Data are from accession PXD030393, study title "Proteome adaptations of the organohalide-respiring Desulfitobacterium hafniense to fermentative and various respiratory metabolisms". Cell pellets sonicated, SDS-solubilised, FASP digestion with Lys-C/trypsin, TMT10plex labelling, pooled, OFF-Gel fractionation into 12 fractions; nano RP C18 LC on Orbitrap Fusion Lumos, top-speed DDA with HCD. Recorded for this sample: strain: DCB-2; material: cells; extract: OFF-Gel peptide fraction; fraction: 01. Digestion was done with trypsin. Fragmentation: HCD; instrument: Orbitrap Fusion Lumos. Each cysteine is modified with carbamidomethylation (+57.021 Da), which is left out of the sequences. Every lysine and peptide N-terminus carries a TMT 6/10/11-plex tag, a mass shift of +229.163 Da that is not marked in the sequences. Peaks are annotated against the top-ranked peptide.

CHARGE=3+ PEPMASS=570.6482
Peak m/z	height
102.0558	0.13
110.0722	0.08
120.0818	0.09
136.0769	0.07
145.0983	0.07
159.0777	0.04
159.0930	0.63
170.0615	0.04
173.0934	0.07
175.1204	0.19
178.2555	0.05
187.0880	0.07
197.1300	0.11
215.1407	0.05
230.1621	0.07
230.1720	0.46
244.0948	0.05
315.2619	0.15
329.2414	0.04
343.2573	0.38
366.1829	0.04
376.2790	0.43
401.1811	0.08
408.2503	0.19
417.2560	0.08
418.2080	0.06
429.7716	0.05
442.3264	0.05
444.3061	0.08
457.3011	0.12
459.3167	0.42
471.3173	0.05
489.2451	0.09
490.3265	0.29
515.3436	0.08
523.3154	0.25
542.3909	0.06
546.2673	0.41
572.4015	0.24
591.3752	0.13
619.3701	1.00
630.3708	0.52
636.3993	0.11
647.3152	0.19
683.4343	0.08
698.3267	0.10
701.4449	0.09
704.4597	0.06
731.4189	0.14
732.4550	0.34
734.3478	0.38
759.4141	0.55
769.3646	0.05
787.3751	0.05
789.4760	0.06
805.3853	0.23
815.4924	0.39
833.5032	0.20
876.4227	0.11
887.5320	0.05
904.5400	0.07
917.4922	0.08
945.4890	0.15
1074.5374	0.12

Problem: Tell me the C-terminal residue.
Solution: K, that is, lysine.

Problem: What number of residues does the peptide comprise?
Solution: Number of residues: 10.

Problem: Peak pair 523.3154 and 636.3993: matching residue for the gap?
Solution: The difference is 113.0839, which corresponds to leucine or isoleucine (L/I), residue mass 113.0841.

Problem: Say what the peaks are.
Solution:
102.0558  immonium E
159.0930  immonium W
230.1720  whole tag
315.2619  a1
343.2573  b1
376.2790  y1
444.3061  b2
459.3167  y2-CH4SO
515.3436  b3
523.3154  y2
572.4015  y3-CH4SO
619.3701  y3-NH3
630.3708  b4
636.3993  y3
701.4449  y4-CH4SO
731.4189  a5
759.4141  b5
887.5320  y5-CH4SO
945.4890  b6
1074.5374  b7

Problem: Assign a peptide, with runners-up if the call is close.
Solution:
  LTADEWEIM[+15.9949]K (confidence 99%)
Probable second peptide in the scan: IFELTAASTGANER (3+), giving y1 175.1204, y3 418.2080, y4 489.2451, b2 490.3265, y5 546.2673, y6 647.3152, b4 732.4550, y7 734.3478, y8 805.3853, b5 833.5032, y9 876.4227, b6 904.5400